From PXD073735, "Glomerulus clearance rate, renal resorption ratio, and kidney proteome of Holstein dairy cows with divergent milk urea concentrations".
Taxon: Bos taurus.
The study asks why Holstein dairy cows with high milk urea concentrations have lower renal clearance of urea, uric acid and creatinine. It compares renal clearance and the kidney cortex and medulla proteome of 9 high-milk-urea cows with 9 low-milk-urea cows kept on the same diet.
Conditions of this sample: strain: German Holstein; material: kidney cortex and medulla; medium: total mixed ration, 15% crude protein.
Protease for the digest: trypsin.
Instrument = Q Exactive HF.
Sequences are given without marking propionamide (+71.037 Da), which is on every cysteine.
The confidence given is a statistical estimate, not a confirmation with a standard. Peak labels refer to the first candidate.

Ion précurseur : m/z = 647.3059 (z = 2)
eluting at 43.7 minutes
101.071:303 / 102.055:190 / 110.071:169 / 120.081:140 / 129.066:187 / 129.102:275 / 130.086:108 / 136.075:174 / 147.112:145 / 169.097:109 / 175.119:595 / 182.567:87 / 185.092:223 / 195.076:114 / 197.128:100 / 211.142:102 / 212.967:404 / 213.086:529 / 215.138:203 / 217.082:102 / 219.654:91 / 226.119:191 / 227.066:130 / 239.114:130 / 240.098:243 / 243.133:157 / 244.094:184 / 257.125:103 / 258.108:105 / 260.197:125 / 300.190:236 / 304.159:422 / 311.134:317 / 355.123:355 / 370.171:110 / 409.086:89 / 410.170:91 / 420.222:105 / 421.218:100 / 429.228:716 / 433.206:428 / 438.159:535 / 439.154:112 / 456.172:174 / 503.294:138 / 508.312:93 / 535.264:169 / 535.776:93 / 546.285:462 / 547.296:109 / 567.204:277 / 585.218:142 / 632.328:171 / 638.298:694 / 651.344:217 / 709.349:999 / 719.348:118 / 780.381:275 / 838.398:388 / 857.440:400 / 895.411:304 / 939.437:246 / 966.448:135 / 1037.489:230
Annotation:
y1 175.12
y5 651.34
y6 780.38
y7 895.41
y8 966.45
y9 1037.49
b2 257.13
b2-H2O 239.11
b2-NH3 240.10
b3-NH3 311.13
a1 101.07
parent-H2O++ 638.30
internal AAD 258.11
immonium E 102.06
immonium F 120.08
Top candidate: QQAADESEFLR
Estimated probability: 0.99
Modifications: none
Formula: C54H84N16O21
Theoretical neutral mass: 1292.5997 Da
Precursor error: -1.9 ppm
Explained intensity: 26%
Backbone bonds with an ion: 6 of 10
Organism: Bos taurus
Order taken from the database: S7-L10